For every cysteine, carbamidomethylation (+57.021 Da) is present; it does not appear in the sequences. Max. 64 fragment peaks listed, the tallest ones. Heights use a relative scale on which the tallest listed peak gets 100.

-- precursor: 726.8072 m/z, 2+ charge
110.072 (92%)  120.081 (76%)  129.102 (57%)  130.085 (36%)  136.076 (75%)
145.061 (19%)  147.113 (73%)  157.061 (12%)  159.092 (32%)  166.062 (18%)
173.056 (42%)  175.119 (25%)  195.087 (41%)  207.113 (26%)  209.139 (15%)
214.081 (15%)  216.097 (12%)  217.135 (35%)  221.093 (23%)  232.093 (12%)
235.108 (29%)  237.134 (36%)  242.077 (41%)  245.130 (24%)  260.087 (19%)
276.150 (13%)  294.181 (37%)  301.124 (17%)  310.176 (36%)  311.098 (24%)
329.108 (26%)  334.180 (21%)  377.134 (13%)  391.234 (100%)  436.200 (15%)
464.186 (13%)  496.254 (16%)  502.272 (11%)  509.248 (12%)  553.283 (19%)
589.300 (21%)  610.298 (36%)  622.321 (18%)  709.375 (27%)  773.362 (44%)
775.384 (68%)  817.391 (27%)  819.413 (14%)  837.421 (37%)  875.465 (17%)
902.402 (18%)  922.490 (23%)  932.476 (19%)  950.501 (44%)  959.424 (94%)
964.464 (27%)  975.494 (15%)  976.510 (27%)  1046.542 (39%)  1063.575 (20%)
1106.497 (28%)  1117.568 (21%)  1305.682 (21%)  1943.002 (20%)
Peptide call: DGSSFGEYGGWYK
P(correct): 0.99
Molecular formula: C67H85N15O22; Calculated mass: 1451.5994 Da; Precursor error: +0.3 ppm; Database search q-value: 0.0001; Order taken from the database: D1-G2
Interpreted peaks:
147.113 y1 +K
310.176 y2 +Y
496.254 y3 +W
553.283 y4 +G
610.298 y5 +G
773.362 y6 +Y
902.402 y7 +E
959.424 y8 +G
1106.497 y9 +F
173.056 b2 +DG
260.087 b3 +S
129.102 y1-H2O
130.085 y1-NH3
242.077 b3-H2O
329.108 b4-H2O
145.061 a2
232.093 a3
120.081 imm(F)
136.076 imm(Y)
159.092 imm(W)

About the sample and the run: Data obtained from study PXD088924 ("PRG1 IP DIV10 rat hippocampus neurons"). Sample: Rattus norvegicus. Sample conditions: material: primary hippocampal neurons, immunoprecipitate; time: 10 days in vitro. The peptides result from digestion with trypsin. Spectrometer: Q Exactive HF-X. Fragment m/z values are singly charged equivalents where a charge could be assigned, and as recorded otherwise.